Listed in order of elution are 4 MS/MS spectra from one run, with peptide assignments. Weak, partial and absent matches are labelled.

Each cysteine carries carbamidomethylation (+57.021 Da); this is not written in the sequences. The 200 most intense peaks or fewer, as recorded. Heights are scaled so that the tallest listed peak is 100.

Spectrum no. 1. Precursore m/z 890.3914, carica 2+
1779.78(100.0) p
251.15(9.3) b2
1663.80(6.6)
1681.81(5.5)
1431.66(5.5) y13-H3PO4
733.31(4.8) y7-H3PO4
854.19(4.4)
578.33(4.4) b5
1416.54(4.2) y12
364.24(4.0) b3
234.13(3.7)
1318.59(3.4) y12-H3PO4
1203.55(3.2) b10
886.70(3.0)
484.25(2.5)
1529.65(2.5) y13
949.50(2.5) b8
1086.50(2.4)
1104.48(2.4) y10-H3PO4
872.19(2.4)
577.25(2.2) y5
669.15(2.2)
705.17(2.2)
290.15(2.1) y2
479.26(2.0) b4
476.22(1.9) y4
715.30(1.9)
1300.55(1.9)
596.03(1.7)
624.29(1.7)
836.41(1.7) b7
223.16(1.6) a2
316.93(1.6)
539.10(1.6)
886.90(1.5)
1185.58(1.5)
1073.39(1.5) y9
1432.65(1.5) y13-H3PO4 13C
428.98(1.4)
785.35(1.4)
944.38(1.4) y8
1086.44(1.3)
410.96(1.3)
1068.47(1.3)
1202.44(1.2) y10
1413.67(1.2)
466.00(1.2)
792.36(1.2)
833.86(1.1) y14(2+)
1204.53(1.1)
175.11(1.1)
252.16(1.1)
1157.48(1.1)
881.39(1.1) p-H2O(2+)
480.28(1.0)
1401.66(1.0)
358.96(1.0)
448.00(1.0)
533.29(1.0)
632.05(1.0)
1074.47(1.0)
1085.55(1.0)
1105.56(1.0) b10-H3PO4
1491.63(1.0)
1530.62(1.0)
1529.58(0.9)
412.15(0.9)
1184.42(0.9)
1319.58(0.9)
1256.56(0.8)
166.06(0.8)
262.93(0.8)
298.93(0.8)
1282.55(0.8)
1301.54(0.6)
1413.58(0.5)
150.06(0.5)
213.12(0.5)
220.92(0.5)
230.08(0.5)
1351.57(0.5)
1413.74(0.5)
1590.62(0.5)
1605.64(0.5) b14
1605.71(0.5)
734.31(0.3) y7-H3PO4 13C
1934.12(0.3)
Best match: LHIDVEEISS(+79.97)TGEDR (50%); LHIDVEEIS(+79.97)STGEDR (45%)
Localization is not certain.

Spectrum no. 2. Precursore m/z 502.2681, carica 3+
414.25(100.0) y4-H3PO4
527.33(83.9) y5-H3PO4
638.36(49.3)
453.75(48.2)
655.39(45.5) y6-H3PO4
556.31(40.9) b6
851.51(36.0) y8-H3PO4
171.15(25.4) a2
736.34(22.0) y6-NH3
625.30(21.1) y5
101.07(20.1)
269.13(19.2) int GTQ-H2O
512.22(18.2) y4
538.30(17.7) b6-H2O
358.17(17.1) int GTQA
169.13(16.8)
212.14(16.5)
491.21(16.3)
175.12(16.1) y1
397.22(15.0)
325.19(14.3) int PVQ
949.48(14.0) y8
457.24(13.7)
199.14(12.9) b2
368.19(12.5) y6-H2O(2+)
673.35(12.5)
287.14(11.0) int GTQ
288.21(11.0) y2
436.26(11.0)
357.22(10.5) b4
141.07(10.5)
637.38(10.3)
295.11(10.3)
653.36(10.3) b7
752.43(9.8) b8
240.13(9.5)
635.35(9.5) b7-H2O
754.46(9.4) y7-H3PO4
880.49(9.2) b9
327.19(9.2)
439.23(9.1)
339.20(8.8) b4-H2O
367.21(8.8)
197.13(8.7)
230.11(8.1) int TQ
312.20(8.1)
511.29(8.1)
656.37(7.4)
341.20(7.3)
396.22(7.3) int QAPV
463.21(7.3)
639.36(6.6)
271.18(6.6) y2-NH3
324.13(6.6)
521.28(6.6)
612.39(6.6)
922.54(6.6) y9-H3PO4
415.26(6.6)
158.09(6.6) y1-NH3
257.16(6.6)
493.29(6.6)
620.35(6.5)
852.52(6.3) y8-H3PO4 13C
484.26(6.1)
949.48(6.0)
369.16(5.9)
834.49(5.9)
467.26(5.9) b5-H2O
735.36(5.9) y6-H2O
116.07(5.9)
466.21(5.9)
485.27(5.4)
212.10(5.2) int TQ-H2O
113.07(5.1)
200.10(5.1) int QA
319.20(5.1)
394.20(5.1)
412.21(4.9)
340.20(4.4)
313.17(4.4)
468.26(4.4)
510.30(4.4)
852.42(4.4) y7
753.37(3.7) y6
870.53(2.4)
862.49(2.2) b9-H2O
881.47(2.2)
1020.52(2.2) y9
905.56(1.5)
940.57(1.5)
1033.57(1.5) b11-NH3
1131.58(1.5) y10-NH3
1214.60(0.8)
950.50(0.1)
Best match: VVGTQAPVQLGS(+79.97)LR (99%)
Calculated mass: 1503.7810 Da
Mass error: +0.9 ppm
Backbone bonds with an ion: 10 of 13
Residues whose order the peaks leave open: G3-T4, G11-S12

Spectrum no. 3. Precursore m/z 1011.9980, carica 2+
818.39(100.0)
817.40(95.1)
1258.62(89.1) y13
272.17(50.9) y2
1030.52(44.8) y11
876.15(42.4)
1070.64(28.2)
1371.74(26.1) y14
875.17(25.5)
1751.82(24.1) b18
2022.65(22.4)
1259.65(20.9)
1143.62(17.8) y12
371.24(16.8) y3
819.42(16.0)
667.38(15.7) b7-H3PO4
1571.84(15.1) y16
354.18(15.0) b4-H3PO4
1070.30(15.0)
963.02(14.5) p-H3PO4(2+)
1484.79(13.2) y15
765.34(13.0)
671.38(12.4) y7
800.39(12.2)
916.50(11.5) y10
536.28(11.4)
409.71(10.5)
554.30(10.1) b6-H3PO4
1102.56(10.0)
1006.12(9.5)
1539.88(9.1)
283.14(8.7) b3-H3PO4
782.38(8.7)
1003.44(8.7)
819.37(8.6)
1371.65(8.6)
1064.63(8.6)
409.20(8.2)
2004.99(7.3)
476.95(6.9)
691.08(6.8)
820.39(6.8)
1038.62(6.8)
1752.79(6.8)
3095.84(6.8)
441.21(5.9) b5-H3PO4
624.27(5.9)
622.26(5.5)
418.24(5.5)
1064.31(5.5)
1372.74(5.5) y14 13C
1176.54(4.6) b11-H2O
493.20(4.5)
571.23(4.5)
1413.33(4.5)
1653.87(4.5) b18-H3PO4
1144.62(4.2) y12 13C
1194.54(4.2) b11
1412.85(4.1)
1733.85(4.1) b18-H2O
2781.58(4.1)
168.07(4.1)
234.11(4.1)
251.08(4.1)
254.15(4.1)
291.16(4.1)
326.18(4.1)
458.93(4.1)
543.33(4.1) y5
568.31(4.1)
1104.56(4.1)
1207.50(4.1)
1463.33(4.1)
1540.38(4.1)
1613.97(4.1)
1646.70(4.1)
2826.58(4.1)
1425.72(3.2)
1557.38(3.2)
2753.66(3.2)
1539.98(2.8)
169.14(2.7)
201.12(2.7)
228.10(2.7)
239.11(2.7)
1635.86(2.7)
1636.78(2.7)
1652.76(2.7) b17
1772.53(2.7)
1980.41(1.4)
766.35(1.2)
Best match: VNS(+79.97)ASLIDINSGTGATAVPR (95%)
Calculated mass: 2021.9783 Da
Mass error: +1.6 ppm
Backbone bonds with an ion: 12 of 19
Residues whose order the peaks leave open: V1-A4, G12-T13, G14-A15, T16-A17, P19-R20

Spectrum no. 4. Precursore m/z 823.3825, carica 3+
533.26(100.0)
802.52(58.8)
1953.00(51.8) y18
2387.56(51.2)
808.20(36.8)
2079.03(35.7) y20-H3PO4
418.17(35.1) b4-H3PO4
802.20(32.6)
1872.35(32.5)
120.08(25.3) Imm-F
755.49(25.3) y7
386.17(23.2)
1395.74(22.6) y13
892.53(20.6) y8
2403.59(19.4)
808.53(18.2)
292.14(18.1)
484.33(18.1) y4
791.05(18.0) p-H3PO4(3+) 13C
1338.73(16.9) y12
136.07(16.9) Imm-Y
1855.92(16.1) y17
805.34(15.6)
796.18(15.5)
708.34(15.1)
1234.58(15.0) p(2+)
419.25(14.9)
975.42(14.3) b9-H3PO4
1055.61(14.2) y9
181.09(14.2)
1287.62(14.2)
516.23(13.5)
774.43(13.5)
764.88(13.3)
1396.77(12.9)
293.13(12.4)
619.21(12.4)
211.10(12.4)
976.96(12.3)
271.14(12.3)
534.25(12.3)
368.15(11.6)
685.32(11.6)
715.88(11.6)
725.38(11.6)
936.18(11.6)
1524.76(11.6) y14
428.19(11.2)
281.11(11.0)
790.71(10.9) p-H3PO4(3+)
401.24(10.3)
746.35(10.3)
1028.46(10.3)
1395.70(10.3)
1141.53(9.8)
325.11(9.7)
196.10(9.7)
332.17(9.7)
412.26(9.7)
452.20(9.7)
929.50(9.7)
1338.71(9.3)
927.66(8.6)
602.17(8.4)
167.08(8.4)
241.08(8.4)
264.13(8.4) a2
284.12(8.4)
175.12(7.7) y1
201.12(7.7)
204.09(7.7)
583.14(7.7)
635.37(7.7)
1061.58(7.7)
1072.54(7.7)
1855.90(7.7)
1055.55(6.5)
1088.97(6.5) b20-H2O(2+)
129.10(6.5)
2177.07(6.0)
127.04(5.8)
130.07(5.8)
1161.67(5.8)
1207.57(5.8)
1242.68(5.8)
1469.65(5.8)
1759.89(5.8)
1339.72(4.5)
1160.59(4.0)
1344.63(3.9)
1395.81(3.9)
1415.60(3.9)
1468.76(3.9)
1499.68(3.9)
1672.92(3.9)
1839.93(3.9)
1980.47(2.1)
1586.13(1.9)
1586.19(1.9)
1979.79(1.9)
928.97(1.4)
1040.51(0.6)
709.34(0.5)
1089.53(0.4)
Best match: YQGS(+79.97)PPSFEGPGEYHGTLPIVR (95%)
Calculated mass: 2467.1209 Da
Mass error: +1.9 ppm
Backbone bonds with an ion: 10 of 21
Residues whose order the peaks leave open: Y1-S4, P6-F8, P11-E13, G16-L18, P19-V21

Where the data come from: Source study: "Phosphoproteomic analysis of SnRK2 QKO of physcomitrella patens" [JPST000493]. The sample: organism: Physcomitrella patens. Cleaved with trypsin. Which instrument? TripleTOF 5600.